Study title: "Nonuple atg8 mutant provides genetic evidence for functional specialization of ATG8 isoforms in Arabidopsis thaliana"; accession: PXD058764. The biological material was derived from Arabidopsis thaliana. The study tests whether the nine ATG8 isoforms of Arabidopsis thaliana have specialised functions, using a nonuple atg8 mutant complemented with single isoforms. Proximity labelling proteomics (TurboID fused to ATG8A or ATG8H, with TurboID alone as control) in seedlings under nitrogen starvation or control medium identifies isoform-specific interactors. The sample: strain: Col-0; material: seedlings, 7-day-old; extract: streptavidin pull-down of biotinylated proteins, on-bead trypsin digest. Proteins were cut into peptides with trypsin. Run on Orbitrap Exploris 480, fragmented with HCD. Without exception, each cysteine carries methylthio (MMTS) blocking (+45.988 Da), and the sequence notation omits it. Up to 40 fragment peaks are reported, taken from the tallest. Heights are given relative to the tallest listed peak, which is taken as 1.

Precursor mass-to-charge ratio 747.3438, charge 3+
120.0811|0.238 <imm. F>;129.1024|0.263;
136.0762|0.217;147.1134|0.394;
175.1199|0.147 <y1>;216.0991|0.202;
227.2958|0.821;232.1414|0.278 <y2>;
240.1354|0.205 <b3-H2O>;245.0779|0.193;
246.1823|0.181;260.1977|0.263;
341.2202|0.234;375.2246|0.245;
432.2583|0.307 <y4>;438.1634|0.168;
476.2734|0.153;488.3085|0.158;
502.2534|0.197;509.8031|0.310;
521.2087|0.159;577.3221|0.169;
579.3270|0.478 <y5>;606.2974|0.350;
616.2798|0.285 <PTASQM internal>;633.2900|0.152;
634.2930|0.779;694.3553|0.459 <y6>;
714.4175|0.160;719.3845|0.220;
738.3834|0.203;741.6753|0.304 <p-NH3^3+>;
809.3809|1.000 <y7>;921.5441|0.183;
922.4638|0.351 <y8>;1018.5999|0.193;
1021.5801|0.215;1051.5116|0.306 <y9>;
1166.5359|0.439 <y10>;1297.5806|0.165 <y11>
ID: ASVNSPTASQMDELDDFSIGR (prob. 0.99)
Elemental formula: C92H146N26O37S | Theoretical neutral mass: 2239.0063 Da | Precursor error: +1.5 ppm | Intensity explained: 42% | Backbone bonds with an ion: 10 of 20 | Order taken from the database: A1-Q10, S18-I19